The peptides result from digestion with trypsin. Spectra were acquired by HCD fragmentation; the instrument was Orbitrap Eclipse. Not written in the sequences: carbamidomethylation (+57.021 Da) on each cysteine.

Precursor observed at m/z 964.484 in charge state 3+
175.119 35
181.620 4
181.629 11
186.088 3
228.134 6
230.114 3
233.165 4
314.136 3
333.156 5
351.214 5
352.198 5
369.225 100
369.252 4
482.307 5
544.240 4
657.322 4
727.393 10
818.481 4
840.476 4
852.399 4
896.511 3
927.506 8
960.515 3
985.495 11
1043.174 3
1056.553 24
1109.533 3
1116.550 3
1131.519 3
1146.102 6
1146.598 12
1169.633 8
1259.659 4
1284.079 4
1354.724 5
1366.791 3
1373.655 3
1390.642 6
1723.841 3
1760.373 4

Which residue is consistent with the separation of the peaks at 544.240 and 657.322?
Observed 113.082, residue mass 113.084, matched to leucine or isoleucine (L/I).

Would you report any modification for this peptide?
No modification to report.

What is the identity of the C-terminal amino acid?
R, that is, arginine.

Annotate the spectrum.
175.12 → y1
186.09 → internal-GQ
228.13 → internal-NL
230.11 → internal-TQ
333.16 → internal-FGQ
351.21 → y3-H2O
352.20 → y3-NH3
369.23 → y3
482.31 → y4
544.24 → b5
657.32 → b6
727.39 → y6
840.48 → y7
927.51 → y8
985.50 → b9
1056.55 → y9
1169.63 → y10
1354.72 → y12
1390.64 → b12

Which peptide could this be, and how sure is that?
1. ATQQDLTNLFEEFGQIESINMIPPR (very strong, 99%)

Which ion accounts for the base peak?
You are looking at y3 at m/z 369.225, which corresponds to the last 3 residues (PPR), charge 1+.

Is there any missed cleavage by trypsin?
There are none.

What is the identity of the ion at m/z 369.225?
m/z 369.225 = y3; the last 3 residues (PPR), charge 1+.

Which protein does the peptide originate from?
SR-related and CTD-associated factor 8 isoform X4 (Scaf8, A0A9J7FGC2), residues 489 to 513 (other genes whose proteins hold it: 1).